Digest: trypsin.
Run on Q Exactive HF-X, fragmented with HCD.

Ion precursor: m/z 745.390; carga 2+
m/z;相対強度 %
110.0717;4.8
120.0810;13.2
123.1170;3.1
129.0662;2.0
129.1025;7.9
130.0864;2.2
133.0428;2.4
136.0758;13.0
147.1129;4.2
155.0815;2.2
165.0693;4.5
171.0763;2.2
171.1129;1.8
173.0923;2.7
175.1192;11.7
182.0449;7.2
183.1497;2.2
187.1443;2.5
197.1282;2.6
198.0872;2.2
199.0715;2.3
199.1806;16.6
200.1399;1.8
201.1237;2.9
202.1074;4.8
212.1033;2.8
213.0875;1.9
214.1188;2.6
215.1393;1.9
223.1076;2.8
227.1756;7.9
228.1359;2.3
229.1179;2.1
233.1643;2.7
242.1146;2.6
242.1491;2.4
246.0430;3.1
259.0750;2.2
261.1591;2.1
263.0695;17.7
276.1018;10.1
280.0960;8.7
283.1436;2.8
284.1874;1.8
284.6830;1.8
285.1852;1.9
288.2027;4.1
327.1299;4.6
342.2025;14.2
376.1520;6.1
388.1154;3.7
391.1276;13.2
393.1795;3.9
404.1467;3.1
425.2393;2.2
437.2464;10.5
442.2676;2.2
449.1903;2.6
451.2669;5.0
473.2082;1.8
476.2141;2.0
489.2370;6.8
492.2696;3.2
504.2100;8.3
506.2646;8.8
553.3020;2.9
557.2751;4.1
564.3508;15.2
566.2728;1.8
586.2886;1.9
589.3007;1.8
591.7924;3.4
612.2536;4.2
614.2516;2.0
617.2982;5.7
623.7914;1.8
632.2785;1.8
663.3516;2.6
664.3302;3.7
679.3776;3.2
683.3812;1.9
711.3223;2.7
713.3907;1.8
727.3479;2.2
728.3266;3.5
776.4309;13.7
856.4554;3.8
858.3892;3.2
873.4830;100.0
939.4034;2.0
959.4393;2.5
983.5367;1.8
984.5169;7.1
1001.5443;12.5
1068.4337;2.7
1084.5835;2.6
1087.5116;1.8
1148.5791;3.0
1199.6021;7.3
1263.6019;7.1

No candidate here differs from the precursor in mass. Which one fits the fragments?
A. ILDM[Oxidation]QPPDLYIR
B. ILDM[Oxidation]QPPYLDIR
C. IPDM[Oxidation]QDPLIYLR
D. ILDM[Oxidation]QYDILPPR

A, which is ILDM[Oxidation]QPPDLYIR.

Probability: 99%
Fragment annotation:
175.12  y1
288.20  y2
451.27  y3
564.35  y4
679.38  y5
776.43  y6
873.48  y7
437.25  y7²⁺
1001.54  y8
1148.58  y9
1263.60  y10
227.18  b2
342.20  b3
489.24  b4
617.30  b5
856.46  y7-NH3
983.54  y8-H2O
984.52  y8-NH3
492.27  y8-H2O²⁺
1084.58  y9-CH4SO
1199.60  y10-CH4SO
623.79  y10-NH3²⁺
425.24  b4-CH4SO
553.30  b5-CH4SO
199.18  a2
589.30  a5
713.39  precursor-CH4SO²⁺
201.12  int. LD-CO
213.09  int. PD
229.12  int. LD
263.07  int. DM[Oxidation]
276.10  int. M[Oxidation]Q
376.15  int. LDM[Oxidation]
391.13  int. DM[Oxidation]Q
504.21  int. LDM[Oxidation]Q
586.29  int. PPDLY
136.08  imm(Y)